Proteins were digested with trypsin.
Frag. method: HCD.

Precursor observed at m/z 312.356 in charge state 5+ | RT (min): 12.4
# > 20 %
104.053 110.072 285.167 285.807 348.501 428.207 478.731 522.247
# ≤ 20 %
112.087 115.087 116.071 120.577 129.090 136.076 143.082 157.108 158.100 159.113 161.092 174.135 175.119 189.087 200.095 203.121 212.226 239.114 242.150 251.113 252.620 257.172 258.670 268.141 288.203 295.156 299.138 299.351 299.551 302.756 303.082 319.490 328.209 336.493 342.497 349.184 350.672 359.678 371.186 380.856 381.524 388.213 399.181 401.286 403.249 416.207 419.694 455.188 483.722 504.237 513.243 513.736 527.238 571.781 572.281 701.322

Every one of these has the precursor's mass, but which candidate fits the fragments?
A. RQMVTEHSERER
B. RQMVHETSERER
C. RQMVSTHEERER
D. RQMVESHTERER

It's C: RQMVSTHEERER. Matching the b and y ions to the spectrum gives 9 for A, 9 for B, 13 for C and 9 for D.

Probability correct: 0.99
Fragment assignments: imm. M 104.05; imm. H 110.07; imm. R-NH3 112.09; y1-H2O+ 157.11; internal ST-CO 161.09; y1+ 175.12; internal ST 189.09; b3-NH3++ 200.10; internal TH 239.11; a2+ 257.17; b2-NH3+ 268.14; b2+ 285.17; y6+++ 285.81; y4++ 295.16; y7+++ 319.49; y8+++ 348.50; y5-H2O++ 350.67; y5++ 359.68; y9+++ 381.52; a3+ 388.21; b3-NH3+ 399.18; b3+ 416.21; y6-NH3++ 419.69; y6++ 428.21; internal STHE 455.19; y7++ 478.73; y8-H2O++ 513.24; y8-NH3++ 513.74; y8++ 522.25; y9++ 571.78; y4-NH3+ 572.28